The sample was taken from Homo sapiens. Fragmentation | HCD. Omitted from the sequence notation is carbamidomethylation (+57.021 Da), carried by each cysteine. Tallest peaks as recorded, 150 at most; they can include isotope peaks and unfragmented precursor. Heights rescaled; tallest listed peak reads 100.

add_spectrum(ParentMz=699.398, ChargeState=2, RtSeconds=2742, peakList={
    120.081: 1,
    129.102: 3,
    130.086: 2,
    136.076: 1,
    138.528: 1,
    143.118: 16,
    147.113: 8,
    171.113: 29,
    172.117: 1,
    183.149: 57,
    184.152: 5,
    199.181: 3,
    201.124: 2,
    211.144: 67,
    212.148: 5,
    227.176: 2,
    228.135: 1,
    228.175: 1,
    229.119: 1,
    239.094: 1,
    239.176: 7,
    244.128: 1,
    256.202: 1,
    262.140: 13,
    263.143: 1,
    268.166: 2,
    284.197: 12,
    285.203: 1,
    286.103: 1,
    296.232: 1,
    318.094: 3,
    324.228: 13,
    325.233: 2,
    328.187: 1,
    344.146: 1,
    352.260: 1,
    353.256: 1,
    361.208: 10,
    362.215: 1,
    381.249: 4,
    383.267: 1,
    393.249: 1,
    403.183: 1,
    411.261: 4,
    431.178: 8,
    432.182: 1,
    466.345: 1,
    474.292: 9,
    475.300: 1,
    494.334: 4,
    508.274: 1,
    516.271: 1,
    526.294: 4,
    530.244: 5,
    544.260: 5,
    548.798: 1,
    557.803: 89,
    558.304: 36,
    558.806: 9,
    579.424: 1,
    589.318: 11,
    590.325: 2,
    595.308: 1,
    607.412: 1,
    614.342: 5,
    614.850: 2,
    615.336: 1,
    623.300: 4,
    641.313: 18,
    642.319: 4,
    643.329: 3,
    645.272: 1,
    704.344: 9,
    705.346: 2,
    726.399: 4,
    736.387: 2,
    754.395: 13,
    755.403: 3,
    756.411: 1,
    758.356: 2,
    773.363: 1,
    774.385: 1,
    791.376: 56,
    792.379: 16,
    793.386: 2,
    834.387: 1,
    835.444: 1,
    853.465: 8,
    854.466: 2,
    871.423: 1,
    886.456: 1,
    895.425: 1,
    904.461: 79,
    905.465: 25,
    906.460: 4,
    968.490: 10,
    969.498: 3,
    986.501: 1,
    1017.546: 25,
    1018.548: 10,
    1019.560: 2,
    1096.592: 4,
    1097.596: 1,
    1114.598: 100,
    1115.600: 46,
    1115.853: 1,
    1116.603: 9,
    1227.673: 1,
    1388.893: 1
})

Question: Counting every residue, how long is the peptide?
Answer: It contains 13 residues.

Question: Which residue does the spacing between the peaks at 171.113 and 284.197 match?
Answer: A difference of 113.084 is observed; it matches leucine or isoleucine (L/I), residue mass 113.084.

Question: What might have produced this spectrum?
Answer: GLIPLISDDIVDK [99%]

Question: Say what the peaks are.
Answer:
1114.598,y10
557.803,y10^2
904.461,y8
211.144,internal IP
183.149,internal IP-CO
791.376,y7
1115.600,y10 M+1
558.304,y10^2 M+1
171.113,b2
905.465,y8 M+1
1017.546,y9
641.313,internal PLISDD
143.118,a2
792.379,y7 M+1
262.140,y2
324.228,internal LIP
284.197,b3
589.318,y5
1018.548,y9 M+1
361.208,y3
1116.603,y10 M+2
558.806,y10^2 M+2
474.292,y4
704.344,y6
431.178,internal ISDD
147.113,y1
184.152,internal IP-CO M+1
614.342,y11^2
212.148,internal IP M+1
494.334,b5
642.319,internal PLISDD M+1
381.249,b4
1096.592,y10-H2O
411.261,internal PLIS
129.102,y1-H2O
199.181,internal LI-CO
318.094,internal SDD
705.346,y6 M+1
130.086,y1-NH3
227.176,internal LI
590.325,y5 M+1
1019.560,y9 M+2
325.233,internal LIP M+1
201.124,internal IS
793.386,y7 M+2
344.146,internal DDI
475.300,y4 M+1
886.456,y8-H2O
353.256,a4
172.117,b2 M+1
548.798,y10-H2O^2
607.412,b6
432.182,internal ISDD M+1
1097.596,y10-H2O M+1
579.424,a6
229.119,internal DI
285.203,b3 M+1
244.128,y2-H2O
1227.673,y11
256.202,a3
773.363,y7-H2O
263.143,y2 M+1
328.187,internal DIV